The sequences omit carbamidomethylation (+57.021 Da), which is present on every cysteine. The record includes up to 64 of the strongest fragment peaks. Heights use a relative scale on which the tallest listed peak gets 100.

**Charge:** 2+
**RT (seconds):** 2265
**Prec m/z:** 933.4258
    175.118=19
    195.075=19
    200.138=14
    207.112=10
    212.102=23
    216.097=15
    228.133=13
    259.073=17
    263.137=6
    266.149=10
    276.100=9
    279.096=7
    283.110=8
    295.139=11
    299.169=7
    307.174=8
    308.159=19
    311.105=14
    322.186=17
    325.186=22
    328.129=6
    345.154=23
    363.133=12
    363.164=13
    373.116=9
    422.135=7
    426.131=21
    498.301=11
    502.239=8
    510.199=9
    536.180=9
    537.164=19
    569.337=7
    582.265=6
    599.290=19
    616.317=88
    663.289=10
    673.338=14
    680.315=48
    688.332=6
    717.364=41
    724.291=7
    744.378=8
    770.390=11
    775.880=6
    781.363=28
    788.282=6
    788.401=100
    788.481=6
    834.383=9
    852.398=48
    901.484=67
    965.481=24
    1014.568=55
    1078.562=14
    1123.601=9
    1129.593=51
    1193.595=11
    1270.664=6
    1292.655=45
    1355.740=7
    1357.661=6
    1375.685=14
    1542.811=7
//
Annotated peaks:
175.118 y1 +R
322.186 y2 +F
680.315 y5 +PNM(+15.99)
781.363 y6 +T
852.398 y7 +A
965.481 y8 +L
1078.562 y9 +L
1193.595 y10 +D
363.164 b3 +FSQ
510.199 b4 +M(+15.99)
788.282 b6 +YD
616.317 y5-CH4SO
663.289 y5-NH3
717.364 y6-CH4SO
788.401 y7-CH4SO
834.383 y7-H2O
901.484 y8-CH4SO
1014.568 y9-CH4SO
1129.593 y10-CH4SO
1292.655 y11-CH4SO
345.154 b3-H2O
724.291 b6-CH4SO
207.112 a2
363.133 int. SQM(+15.99)
426.131 int. M(+15.99)YD
Ranked matches:
  FSQM(+15.99)YDLLATPNM(+15.99)FR | 99%
Mods: oxidation on M4 and oxidation on M13 | Chemical formula: C83H124N20O25S2 | Bond coverage: 10 of 14 | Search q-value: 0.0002 | From protein: Aminopeptidase N-like protein (Fjoh_1773, A5FJ10) | Taxon: Flavobacterium johnsoniae

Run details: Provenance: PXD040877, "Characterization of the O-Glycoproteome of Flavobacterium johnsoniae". The specimen is from Flavobacterium johnsoniae UW101. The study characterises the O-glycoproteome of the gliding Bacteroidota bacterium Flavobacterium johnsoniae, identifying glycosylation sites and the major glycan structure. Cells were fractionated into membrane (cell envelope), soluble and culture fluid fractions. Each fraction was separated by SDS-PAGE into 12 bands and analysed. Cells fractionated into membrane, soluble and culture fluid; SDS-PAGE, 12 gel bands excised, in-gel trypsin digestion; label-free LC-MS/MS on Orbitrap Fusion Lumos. Experimental condition: strain: UW101; material: soluble fraction; extract: SDS-PAGE gel bands, trypsin digest. Proteins were subjected to digestion with trypsin. The data come from Orbitrap Fusion Lumos.